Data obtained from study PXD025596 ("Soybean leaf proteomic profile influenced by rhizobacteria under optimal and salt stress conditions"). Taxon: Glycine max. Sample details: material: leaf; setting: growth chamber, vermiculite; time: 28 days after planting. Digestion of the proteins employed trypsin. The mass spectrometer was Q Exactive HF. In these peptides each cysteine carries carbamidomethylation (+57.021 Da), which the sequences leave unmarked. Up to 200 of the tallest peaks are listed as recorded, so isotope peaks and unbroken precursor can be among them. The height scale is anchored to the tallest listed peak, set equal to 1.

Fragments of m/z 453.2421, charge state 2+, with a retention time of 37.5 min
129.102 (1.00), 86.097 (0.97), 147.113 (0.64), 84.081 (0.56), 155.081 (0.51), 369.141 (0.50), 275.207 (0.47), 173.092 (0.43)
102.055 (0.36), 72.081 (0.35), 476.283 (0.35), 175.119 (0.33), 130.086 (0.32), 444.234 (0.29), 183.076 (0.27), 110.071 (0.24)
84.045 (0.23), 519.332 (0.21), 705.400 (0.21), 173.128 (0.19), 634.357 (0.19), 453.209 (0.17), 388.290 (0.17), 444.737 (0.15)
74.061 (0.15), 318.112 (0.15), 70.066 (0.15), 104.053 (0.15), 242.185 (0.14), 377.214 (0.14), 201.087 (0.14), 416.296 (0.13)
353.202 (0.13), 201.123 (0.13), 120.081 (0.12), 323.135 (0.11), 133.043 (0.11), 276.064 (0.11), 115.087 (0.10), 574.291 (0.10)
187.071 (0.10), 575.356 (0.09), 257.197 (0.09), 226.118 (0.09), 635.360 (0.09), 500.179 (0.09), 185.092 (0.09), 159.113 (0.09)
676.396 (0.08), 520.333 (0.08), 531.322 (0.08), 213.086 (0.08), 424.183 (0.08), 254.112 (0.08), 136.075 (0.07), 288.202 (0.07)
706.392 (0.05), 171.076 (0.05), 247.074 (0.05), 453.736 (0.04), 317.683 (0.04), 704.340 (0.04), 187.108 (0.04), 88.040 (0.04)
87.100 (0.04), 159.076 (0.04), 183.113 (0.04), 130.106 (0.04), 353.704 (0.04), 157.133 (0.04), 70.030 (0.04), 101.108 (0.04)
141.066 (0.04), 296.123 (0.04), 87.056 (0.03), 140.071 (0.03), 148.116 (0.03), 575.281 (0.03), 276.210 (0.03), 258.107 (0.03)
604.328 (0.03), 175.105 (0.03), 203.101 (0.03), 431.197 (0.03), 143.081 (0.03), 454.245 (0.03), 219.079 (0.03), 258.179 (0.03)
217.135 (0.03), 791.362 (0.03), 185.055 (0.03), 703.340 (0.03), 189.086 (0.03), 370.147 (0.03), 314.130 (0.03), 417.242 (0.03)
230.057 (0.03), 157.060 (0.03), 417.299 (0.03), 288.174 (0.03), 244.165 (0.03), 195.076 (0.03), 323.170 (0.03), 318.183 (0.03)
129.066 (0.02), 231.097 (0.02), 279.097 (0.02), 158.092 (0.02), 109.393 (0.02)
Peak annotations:
147.113 y1 +K
275.207 y2 +K
388.290 y3 +I
519.332 y4 +M
634.357 y5 +D
317.683 y5^2
705.400 y6 +A
353.202 y6^2
201.087 b2 +EA
129.102 y1-H2O
130.086 y1-NH3
257.197 y2-H2O
258.179 y2-NH3
183.076 b2-H2O
254.112 b3-H2O
369.141 b4-H2O
500.179 b5-H2O
102.055 a1
173.092 a2
444.234 p-H2O^2
115.087 internal AA-CO
143.081 internal AA
159.076 internal AD-CO
187.071 internal AD
219.079 internal DM-CO
242.185 internal IK
247.074 internal DM
258.107 internal AAD
318.112 internal ADM
431.197 internal ADMI
84.045 immonium E-H2O
84.081 immonium K-NH3
86.097 immonium L/I
88.040 immonium D
101.108 immonium K
104.053 immonium M
87.100 immonium L/I 13C
130.106 y1-H2O 13C
148.116 y1 13C
276.210 y2 13C
318.183 y5^2 13C
353.704 y6^2 13C
370.147 b4-H2O 13C
444.737 p-H2O^2 13C
520.333 y4 13C
635.360 y5 13C
Candidates:
1. EAADMIKK: almost certain, 99%
Modified residues: none; Formula: C38H68N10O13S; Explained intensity: 62%; Measured neutral mass: 904.470 Da